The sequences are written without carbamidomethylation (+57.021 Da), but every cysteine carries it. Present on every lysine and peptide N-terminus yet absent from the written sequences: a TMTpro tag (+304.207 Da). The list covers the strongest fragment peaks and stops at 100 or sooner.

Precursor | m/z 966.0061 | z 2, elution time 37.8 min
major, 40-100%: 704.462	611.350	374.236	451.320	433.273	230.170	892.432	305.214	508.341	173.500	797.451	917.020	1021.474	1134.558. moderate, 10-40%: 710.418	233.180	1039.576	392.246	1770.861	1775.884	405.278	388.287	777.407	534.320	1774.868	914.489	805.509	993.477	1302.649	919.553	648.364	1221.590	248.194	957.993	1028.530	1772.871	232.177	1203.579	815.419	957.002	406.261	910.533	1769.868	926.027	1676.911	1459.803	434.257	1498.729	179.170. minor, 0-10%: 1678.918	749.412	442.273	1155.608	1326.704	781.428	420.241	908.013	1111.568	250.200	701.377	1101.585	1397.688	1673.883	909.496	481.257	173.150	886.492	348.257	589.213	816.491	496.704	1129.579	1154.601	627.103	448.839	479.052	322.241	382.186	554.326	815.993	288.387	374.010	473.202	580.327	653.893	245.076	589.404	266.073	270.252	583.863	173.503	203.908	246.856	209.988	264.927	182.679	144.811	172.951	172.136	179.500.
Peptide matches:
#1 QTNEDELSVCK (firm, 99%)
Molecular formula: C68[13C]14H137N17[15N]4O29S
Calculated monoisotopic mass: 1929.9963 Da
Mass error: +0.7 ppm
Backbone bonds with an ion: 10 of 10
Observed mass: 1929.998 Da
Fragment assignments: whole tag 305.214, a1+ 405.278, b1+ 433.273, y1+ 451.320, b2+ 534.320, y2+ 611.350, b3+ 648.364, y3+ 710.418, a4+ 749.412, b4+ 777.407, y4+ 797.451, b5+ 892.432, y5+ 910.533, parent-H2O++ 957.002, a6+ 993.477, b6+ 1021.474, y6+ 1039.576, b7+ 1134.558, y7+ 1154.601, b8-H2O+ 1203.579, b8+ 1221.590, b9-H2O+ 1302.649, y9+ 1397.688, y10+ 1498.729

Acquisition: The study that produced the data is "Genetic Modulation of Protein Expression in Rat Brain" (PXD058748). Sample from Rattus norvegicus. The peptides come from proteins digested with trypsin. Fragmentation by HCD; spectra measured on Orbitrap Fusion.